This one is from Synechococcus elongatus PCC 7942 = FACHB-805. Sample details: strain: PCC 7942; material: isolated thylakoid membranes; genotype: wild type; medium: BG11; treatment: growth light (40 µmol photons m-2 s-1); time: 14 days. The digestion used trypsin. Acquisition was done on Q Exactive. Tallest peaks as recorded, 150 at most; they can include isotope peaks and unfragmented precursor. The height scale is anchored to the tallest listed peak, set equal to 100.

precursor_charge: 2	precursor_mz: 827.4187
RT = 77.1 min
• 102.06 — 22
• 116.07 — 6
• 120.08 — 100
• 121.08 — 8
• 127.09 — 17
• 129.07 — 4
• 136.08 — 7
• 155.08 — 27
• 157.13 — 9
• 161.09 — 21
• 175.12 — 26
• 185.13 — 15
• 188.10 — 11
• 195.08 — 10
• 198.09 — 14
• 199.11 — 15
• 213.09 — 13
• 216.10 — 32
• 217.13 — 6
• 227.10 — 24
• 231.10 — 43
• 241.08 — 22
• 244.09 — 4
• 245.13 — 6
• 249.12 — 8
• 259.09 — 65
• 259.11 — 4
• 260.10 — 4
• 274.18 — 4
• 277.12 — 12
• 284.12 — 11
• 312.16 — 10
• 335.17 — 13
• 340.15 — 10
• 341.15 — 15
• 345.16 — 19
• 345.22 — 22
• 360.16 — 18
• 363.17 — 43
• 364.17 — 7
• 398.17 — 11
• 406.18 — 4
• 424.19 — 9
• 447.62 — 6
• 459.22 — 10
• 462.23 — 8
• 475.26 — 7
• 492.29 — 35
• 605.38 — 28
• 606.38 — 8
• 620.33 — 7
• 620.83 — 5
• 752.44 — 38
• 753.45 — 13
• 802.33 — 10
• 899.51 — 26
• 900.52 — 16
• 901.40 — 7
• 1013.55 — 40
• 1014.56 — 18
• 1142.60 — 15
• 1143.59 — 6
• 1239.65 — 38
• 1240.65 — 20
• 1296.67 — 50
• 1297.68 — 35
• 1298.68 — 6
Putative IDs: {"EEVGPENFFLFGLR": "very strong"}
Mods: none; Share of listed intensity explained: 74%; Bonds covered: 11 of 13; Observed mass: 1652.823 Da; Order taken from the database: G12-L13
Ions assigned:
a1: 102.06
Imm-F: 120.08
Imm-F iso1: 121.08
int. GP-CO: 127.09
int. GP: 155.08
y1: 175.12
int. PE-CO: 199.11
int. EN-CO: 216.10
int. PE: 227.10
a2: 231.10
b2-H2O: 241.08
int. EN: 244.09
b2: 259.09
b2 iso1: 260.10
int. GPE: 284.12
b3-H2O: 340.15
int. PEN: 341.15
y3: 345.22
int. GPEN: 398.17
y4-NH3: 475.26
y4: 492.29
y5: 605.38
y5 iso1: 606.38
y10++: 620.33
y10++ iso1: 620.83
y6: 752.44
y6 iso1: 753.45
y7: 899.51
y7 iso1: 900.52
y8: 1013.55
y8 iso1: 1014.56
y9: 1142.60
y9 iso1: 1143.59
y10: 1239.65
y10 iso1: 1240.65
y11: 1296.67
y11 iso1: 1297.68
y11 iso2: 1298.68